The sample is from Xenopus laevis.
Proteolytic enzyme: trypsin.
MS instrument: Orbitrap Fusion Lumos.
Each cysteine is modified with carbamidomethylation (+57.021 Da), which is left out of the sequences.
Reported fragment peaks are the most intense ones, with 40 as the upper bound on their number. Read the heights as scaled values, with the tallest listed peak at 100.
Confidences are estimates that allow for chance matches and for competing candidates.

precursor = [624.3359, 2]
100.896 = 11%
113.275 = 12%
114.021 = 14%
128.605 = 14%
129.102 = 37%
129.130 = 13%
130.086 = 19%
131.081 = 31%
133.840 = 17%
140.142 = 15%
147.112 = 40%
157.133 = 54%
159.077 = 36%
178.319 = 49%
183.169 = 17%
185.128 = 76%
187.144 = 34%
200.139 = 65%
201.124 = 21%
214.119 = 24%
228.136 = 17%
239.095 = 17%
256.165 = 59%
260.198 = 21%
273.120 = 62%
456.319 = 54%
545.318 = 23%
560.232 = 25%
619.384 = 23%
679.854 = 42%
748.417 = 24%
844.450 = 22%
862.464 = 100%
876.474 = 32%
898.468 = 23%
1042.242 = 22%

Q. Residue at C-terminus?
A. It is lysine (K).

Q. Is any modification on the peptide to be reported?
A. None to report.

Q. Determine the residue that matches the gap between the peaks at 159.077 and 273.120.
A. The spacing of 114.043 matches asparagine (N), whose residue mass is 114.043.

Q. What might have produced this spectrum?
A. SANINEYPVLK 0.99

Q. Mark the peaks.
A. y1-H2O at 129.102; y1-NH3 at 130.086; a2 at 131.081; y1 at 147.112; b2 at 159.077; y2 at 260.198; b3 at 273.120; y4 at 456.319; y5 at 619.384; y6 at 748.417; y7-H2O at 844.450; y7 at 862.464

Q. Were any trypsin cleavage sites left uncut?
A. Missed cleavages: none.

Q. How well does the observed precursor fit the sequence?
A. Expected m/z 624.3352; deviation +1.2 ppm.

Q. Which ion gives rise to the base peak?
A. At m/z 862.464 the ion is y7, which denotes the last 7 residues (NEYPVLK), charge 1+.